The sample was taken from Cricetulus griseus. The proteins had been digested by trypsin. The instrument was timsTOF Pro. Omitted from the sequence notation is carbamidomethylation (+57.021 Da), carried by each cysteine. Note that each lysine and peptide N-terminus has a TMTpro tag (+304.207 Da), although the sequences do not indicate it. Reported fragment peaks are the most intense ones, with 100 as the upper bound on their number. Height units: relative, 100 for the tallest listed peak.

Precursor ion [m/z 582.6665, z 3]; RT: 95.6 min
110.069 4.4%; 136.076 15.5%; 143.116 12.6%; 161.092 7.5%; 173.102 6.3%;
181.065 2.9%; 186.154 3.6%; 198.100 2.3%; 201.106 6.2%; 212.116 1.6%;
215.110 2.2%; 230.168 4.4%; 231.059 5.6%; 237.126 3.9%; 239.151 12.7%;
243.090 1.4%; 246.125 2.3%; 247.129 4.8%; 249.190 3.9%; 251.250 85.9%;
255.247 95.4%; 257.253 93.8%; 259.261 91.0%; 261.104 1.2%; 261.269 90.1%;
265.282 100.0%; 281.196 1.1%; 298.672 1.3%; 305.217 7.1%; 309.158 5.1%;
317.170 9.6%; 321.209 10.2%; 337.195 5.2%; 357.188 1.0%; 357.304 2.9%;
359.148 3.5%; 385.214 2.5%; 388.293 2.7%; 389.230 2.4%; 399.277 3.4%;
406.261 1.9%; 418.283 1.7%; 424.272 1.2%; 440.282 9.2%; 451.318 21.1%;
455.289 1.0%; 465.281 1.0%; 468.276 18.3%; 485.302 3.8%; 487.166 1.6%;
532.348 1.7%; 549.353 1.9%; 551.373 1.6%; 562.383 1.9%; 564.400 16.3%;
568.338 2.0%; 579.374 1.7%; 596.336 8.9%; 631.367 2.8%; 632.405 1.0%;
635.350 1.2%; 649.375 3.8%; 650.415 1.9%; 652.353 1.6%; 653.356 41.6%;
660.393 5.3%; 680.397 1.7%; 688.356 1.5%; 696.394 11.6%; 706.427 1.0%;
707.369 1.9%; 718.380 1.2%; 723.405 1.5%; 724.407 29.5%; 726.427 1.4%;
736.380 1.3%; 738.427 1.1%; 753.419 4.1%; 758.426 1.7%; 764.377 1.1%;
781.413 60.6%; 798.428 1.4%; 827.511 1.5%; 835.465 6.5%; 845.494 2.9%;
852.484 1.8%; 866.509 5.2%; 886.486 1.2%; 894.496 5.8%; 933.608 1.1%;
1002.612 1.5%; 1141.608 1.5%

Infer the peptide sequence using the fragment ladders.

Since the precursor at m/z 582.6665 has charge 3+, its neutral mass is 1744.978 Da.

Beginning at water plus a proton (19.018), read the y ions from the C-terminus:
y1 451.318: +432.300 = K(+304.21)
y2 564.400: +113.082 = L/I
y4 852.484: +288.084 = a mass that would fit C(+57.02) + Q
Step from the last y ion to MH+: 893.50 = a stretch of undetermined residues

Take a proton (1.007) as the start and read the b series from the N-terminus:
b1 468.276: +467.269 = Y with the terminal +304.21
b2 596.336: +128.060 = Q
b3 653.356: +57.020 = G
b 781.413: +128.057 = a mass that would fit Q, or A + G
b 894.496: +113.083 = L/I

Combined: YQG<128.057>L<288.084>LK. These steps give only the mass of each gap. L = Leu or Ile.

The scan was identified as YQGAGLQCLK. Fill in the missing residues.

128.057: AG, 128.059 by calculation
288.084: QC[Carbamidomethyl], 288.089 by calculation
Total: 1744.979 Da calculated, 1744.978 Da from the precursor.

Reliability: 99%
Peak labels: imm Y 136.08, a1 440.28, y1 451.32, b1 468.28, y2 564.40, a2 568.34, b2 596.34, b3-H2O 635.35, b3 653.36, b4-NH3 707.37, a5 753.42, b5 781.41, y4-NH3 835.47, y4 852.48, b6 894.50